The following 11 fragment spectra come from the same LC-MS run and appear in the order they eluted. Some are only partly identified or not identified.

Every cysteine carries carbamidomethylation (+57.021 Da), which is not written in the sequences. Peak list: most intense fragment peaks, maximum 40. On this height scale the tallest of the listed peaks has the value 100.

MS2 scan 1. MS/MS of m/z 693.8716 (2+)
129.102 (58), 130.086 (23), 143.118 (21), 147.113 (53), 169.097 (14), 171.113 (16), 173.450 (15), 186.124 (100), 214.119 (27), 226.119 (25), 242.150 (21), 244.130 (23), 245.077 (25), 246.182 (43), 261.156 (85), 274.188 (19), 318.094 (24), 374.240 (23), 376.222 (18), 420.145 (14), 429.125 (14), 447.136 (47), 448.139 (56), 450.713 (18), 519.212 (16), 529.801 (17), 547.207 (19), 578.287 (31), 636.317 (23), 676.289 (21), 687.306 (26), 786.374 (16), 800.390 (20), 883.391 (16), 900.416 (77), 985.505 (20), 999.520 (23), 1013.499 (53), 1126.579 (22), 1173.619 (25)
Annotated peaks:
129.10  y1-H2O
130.09  y1-NH3
147.11  y1
186.12  a2
214.12  b2
244.13  y2-NH3
261.16  y2
374.24  y3
450.71  b8++
529.80  y9++
786.37  b7
883.39  b8-NH3
900.42  b8
985.51  a9
1013.50  b9
1126.58  b10
1173.62  y10
Top hit: NVDNSK(me)NNIINK
Assignment confidence: moderate, 80%
Competing matches: none found

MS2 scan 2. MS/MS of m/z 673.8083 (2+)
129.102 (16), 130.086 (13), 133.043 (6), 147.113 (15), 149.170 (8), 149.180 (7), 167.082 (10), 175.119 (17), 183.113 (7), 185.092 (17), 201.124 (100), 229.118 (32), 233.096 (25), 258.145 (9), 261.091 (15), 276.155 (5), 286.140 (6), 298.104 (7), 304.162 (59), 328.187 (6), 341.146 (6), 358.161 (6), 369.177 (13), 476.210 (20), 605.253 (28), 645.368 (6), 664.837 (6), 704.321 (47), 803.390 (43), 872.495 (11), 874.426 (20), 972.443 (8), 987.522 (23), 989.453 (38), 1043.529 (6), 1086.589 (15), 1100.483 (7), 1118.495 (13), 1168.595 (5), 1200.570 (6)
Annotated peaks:
175.12  y1
201.12  a2
229.12  b2
286.14  int(N(deam)AV)
304.16  y2
328.19  int(VVE)
358.16  b3
476.21  y4
605.25  y5
704.32  y6
803.39  y7
874.43  y8
989.45  y9
1100.48  y10-H2O
1118.50  y10
Top hit: DLEN(deam)AVVEGDER
Assignment confidence: very high, 99%
Competing matches: none found
Modified residues: deamidation on N4
Precursor mass error: +1.7 ppm
Bonds covered: 9 of 11
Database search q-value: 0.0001

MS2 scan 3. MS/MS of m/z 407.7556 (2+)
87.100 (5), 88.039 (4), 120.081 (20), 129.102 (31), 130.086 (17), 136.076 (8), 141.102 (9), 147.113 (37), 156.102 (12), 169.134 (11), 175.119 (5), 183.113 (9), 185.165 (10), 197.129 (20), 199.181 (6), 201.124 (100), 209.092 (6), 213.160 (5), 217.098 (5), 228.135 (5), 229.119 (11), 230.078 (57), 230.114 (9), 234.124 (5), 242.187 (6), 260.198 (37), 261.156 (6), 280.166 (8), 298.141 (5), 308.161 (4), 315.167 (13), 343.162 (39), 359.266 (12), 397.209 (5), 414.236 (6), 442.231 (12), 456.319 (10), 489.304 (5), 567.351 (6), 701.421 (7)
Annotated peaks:
129.10  y1-H2O
130.09  y1-NH3
147.11  y1
185.17  int(IV-CO)
201.12  a2
213.16  int(IV)
228.14  int(NI)
229.12  b2
230.08  int(N(deam)N)
242.19  y2-H2O
260.20  y2
315.17  a3
343.16  b3
359.27  y3
442.23  int(N(deam)NIV)
701.42  y6
Top hit: IN(deam)NIVIK
Assignment confidence: low, 45%
Competing matches: INN(deam)IVIK (low, 45%)

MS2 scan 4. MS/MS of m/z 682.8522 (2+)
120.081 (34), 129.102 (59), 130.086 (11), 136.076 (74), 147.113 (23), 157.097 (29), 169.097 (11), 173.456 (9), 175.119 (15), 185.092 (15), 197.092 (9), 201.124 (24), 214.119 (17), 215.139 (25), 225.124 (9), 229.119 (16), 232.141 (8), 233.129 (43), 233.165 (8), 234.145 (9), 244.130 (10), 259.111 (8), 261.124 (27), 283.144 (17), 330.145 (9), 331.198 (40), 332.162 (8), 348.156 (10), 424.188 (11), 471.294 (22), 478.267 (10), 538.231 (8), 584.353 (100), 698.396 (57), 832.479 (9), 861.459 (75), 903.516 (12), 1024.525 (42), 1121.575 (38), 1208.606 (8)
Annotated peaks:
129.10  y1-H2O
130.09  y1-NH3
147.11  y1
Top hit: DSADVTITIQDGK isolated at M+2
Assignment confidence: low, 40%
Competing matches: none found

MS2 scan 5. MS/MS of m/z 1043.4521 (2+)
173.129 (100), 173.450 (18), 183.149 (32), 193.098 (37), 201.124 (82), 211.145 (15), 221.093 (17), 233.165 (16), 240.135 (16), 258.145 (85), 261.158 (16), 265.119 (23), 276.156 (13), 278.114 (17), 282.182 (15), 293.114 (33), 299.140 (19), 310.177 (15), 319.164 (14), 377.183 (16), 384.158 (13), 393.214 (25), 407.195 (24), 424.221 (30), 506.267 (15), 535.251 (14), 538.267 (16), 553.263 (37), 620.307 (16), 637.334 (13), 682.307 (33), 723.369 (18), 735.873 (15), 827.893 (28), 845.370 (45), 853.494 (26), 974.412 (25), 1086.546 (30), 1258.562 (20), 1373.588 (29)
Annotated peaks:
173.13  a2
193.10  int(GY-CO)
201.12  b2
221.09  int(GY)
240.14  b3-H2O
258.15  b3
265.12  int(YE-CO)
278.11  int(NY)
293.11  int(YE)
310.18  y2
384.16  int(GYY)
407.20  y3-NH3
424.22  y3
535.25  y4-H2O
553.26  y4
682.31  y5
845.37  y6
974.41  y7
1258.56  y10
1373.59  y11
Top hit: SIGYYEN(deam)GNLEYEENYK
Assignment confidence: very high, 98%
Competing matches: none found
Modified residues: deamidation on N7
Precursor mass error: +2.2 ppm
Bonds covered: 10 of 16
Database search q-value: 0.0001

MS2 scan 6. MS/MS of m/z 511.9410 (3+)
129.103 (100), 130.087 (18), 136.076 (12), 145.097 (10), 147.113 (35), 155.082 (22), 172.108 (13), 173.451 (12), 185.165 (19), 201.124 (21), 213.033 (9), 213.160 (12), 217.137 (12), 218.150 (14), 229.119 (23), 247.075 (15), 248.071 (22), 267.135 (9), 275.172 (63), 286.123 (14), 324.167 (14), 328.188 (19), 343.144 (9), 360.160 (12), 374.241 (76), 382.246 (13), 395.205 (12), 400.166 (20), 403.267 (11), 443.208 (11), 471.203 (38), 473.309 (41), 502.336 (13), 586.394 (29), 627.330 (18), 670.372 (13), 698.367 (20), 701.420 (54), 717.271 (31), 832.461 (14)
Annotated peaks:
129.10  y1-H2O
130.09  y1-NH3
147.11  y1
248.07  b2
Top hit: SCVLTNTTFHLIK
Assignment confidence: low, 40%
Competing matches: RTSCEEAVKVLNK (very low, 10%)

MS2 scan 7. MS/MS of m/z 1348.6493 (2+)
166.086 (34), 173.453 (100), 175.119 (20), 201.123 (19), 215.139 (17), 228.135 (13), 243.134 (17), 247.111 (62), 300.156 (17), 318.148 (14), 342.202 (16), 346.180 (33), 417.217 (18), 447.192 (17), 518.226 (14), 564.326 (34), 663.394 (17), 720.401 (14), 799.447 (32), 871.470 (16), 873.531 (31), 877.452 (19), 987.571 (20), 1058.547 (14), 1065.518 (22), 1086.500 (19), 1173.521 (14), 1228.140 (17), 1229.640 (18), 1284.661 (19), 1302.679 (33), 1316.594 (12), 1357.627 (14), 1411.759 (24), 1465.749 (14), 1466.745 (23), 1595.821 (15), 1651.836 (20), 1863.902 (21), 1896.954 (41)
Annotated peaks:
247.11  b2
300.16  int(VAE)
318.15  int(M(ox)VA)
346.18  b3
417.22  b4
447.19  int(M(ox)VAE)
564.33  y4
663.39  y5
873.53  y7
987.57  y8
1284.66  y11-H2O
1302.68  y11
1465.75  y12
1466.75  y12 isotope
1651.84  y13
1863.90  y15
Top hit: VM(ox)VAEATNPDWYGEENPLVNFRK isolated at M+1
Assignment confidence: very high, 99%
Competing matches: none found
Modified residues: oxidation on M2
Bonds covered: 11 of 22
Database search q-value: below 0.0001

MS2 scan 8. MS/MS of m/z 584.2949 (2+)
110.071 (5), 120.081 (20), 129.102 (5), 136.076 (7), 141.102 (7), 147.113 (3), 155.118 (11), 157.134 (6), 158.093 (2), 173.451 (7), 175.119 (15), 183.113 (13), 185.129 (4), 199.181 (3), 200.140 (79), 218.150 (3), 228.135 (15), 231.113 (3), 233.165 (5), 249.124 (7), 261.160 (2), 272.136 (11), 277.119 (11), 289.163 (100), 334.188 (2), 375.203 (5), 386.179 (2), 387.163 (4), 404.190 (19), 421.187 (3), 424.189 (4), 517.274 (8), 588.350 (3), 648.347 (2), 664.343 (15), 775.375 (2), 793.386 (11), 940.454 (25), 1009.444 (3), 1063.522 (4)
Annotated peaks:
120.08  imm F
158.09  y1-NH3
175.12  y1
200.14  a2
228.14  b2
233.17  int(IF-CO)
249.12  int(FE-CO)
261.16  int(IF)
272.14  y2-NH3
277.12  int(FE)
289.16  y2
375.20  b3
386.18  y3-H2O
387.16  y3-NH3
404.19  y3
424.19  int(FEF)
517.27  y4
664.34  y5
775.38  y6-H2O
793.39  y6
940.45  y7
Top hit: NIFEFIN(deam)NR
Assignment confidence: very high, 99%
Competing matches: none found
Modified residues: deamidation on N7
Precursor mass error: +2.8 ppm
Bonds covered: 7 of 8
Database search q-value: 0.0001

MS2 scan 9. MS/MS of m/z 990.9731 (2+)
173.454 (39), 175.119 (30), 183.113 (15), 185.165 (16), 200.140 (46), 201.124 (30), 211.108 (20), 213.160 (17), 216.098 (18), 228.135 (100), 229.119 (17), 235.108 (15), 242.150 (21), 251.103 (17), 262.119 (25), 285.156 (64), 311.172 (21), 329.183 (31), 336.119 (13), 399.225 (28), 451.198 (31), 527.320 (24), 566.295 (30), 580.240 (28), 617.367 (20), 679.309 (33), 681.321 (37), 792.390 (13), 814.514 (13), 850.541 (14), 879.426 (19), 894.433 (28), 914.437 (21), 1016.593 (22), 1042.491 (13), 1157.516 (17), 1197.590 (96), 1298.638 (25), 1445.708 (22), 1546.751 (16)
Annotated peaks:
200.14  a2
211.11  b2-NH3
228.14  b2
285.16  b3
451.20  y4
580.24  y5
679.31  y6
792.39  y7
879.43  y8
1042.49  y9
1157.52  y10
Top hit: NLGIFNYDYSIVECGSK isolated at M+2
Assignment confidence: very high, 98%
Competing matches: none found
Modified residues: only the fixed ones
Bonds covered: 9 of 16
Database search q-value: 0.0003

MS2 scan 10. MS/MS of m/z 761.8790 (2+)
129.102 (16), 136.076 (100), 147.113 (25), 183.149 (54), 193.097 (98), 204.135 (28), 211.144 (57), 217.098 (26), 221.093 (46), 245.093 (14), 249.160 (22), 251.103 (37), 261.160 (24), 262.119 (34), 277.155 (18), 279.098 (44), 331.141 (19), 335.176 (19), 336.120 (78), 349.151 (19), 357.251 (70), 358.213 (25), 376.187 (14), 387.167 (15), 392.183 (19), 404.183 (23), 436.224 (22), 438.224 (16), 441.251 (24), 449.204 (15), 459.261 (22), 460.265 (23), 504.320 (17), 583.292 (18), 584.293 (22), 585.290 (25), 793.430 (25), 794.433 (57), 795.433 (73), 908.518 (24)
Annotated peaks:
129.10  y1-H2O
136.08  imm Y
147.11  y1
245.09  b2-NH3
262.12  b2
331.14  b3-H2O
349.15  b3
357.25  y3
358.21  int(FPI)
376.19  int(FLD)
392.18  int(LDY)
504.32  y4
Top hit: FNSMFLDYFPIK isolated at M+1
Assignment confidence: high, 85%
Competing matches: none found
Modified residues: none
Bonds covered: 5 of 11
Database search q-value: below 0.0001

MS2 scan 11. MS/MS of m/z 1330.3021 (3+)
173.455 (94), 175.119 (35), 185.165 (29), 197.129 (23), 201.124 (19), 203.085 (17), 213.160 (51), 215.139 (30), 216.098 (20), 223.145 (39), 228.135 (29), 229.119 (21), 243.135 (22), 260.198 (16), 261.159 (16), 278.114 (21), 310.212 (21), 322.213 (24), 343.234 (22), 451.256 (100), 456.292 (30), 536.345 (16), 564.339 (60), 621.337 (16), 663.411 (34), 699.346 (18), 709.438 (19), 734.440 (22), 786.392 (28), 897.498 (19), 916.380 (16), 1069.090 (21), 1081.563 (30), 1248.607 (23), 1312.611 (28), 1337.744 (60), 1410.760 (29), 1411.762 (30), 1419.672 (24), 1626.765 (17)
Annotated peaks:
203.09  b2
1248.61  b11
1312.61  y11
1626.77  y15
Top hit: MALEDANFKIDETNADDVGVLVSAGVGGIEIM(ox)EEQYK isolated at M+2
Assignment confidence: low, 45%
Competing matches: MALEDANFKIDETN(deam)ADDVGVLVSAGVGGIEIM(ox)EEQYK isolated at M+1 (very low, 10%)

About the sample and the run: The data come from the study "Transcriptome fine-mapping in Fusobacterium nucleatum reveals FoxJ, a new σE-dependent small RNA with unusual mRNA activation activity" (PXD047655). Sampled organism(s): Fusobacterium nucleatum subsp. nucleatum ATCC 23726. Experimental condition: strain: ATCC 23726; material: cells; genome: NZ_CP028109.1. Cleaved with trypsin. Data were collected with HCD fragmentation on Orbitrap Fusion.